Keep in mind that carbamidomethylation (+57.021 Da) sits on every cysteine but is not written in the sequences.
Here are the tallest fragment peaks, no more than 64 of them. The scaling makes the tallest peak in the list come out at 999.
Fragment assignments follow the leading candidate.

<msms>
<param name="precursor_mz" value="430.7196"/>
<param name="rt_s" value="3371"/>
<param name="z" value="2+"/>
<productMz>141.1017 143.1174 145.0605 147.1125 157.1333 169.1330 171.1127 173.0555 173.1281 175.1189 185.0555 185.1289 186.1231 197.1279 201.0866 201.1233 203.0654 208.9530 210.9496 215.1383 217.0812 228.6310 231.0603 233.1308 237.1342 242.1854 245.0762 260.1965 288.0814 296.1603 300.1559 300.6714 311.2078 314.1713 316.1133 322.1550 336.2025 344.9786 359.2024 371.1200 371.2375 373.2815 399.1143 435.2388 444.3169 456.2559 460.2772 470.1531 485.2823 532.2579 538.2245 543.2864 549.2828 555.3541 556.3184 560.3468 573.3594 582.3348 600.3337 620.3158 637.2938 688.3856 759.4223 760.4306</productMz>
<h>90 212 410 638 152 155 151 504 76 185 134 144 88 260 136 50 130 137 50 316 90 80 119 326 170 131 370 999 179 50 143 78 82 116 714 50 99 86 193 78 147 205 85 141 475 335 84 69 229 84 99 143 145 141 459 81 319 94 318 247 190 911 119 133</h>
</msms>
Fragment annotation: y(2) = 260.20; y(6) = 688.39; int(DEA) = 316.11; y(1) = 147.11; b(2) = 173.06; y(4) = 444.32; a(2) = 145.06; y(5) = 573.36; y(3) = 373.28; b(3) = 288.08; y(5)-H2O = 555.35; y(2)-H2O = 242.19; int(EAI) = 314.17; b(4)-H2O = 399.11; b(5)-H2O = 470.15; int(EAI-H2O) = 296.16
Peptide: GDDEAILK
Probability correct: 90%
Elemental formula: C36H61N9O15; Calculated monoisotopic mass: 859.4287 Da; Error: -4.7 ppm; Explained intensity: 44%; Bonds covered: 6 of 7; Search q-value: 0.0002; Protein match: RNA-binding transcriptional accessory protein (B9G79_13785, A0A1Z3NAR8); Organism: Bdellovibrio bacteriovorus; Order not fixed by the main ion series: G1-D2
Further peaks fit a co-eluting peptide: VHVDGELSPPSR [z=3] - y(1) = 175.12; b(2) = 237.13; b(3) = 336.20; y(3) = 359.20; y(4) = 456.26; y(5) = 543.29; b(6) = 637.29

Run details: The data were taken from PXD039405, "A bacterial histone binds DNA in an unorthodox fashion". Experimental condition: organism: Bdellovibrio bacteriovorus; material: cells; extract: whole cell extract; method: Q Exactive, HCD, 120 min gradient. Digestion: trypsin. Fragment ions were generated by HCD.